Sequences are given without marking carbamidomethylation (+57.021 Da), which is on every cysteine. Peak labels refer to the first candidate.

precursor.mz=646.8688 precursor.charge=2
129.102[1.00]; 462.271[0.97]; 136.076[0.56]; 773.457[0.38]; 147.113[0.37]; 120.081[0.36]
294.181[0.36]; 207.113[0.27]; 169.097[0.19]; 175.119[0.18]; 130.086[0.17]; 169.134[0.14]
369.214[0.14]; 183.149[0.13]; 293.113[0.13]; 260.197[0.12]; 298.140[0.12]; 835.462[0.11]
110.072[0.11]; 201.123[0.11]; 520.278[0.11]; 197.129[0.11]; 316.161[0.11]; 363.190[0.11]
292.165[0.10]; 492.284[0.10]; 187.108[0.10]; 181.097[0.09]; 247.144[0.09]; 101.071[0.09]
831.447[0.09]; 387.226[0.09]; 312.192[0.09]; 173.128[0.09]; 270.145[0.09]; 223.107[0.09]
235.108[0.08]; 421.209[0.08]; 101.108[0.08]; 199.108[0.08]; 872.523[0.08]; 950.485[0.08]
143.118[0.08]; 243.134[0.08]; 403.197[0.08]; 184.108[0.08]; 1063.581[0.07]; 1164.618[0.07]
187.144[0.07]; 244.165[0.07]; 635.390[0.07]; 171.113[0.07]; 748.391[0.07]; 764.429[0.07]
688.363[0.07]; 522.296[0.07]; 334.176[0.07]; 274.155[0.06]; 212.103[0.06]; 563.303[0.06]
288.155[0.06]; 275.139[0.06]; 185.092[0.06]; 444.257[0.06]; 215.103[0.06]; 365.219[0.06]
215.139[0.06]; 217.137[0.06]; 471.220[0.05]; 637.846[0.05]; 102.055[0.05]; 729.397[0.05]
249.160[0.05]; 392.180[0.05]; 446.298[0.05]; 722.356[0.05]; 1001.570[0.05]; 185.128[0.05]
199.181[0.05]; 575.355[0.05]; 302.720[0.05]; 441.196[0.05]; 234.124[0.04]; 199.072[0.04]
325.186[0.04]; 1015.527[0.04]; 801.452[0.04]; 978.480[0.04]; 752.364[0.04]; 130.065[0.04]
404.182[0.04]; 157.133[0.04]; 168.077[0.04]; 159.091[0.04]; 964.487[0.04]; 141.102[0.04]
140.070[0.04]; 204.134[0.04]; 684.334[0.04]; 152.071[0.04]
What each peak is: y1-H2O (129.102), y4 (462.271), Y immonium (136.076), y7 (773.457), y1 (147.113), F immonium (120.081), y2 (294.181), y1-NH3 (130.086), b4 (520.278), b2 (292.165), y9-H2O^2+ (492.284), internal-PTI (312.192), b3 (421.209), a1 (101.108), y8 (872.523), b3-H2O (403.197), y10 (1164.618), b2-H2O (274.155), b2-NH3 (275.139), y4-H2O (444.257), y3 (365.219), E immonium (102.055), internal-YEV (392.180), y9 (1001.570), y5 (575.355), b3-NH3 (404.182)
Proposed peptide: KYEVPTIPAFK
Assignment confidence: 99%
Mods: none
Intensity explained: 49%
Protein match: Thioredoxin domain-containing protein (C35B1.5, O45060)
Position in protein: 103-113
Order taken from the database: P5-T6

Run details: Species in the dataset: Caenorhabditis elegans and Homo sapiens. Protease used: trypsin. Acquisition details: instrument Q Exactive HF, fragmentation HCD.